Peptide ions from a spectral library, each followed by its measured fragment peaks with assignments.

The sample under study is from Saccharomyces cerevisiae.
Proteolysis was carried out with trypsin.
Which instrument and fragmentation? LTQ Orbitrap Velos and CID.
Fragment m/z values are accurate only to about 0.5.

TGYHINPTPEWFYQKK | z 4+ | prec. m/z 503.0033
(281.1;33)
(340.9;9)
(372.2;10)
(390.2;7)
(411.4;6)
(414.3;6)
(415.1;19)
(418.1;6)
(420.1;19)
(420.9;10)
(424.9;6)
(434.0;7)
(441.6;11)
(442.6;14)
(450.4;8) = y6 2+
(457.4;6)
(458.4;8)
(459.3;11) = b4
(467.3;8)
(468.3;6)
(472.1;10)
(473.1;6)
(475.2;9)
(563.5;100) = y8 2+
(564.3;9)
(566.5;8) = y4
(592.5;8)
(611.8;6)
(617.9;56) = y14 3+
(628.7;6)
(629.6;8)
(630.6;7)
(636.9;68) = y15 3+
(640.2;7)
(652.6;13)
(662.6;23) = y10 2+
(686.4;13) = b6
(713.5;6) = y5
(719.5;7) = y11 2+
(745.5;16)
P(correct): 0.99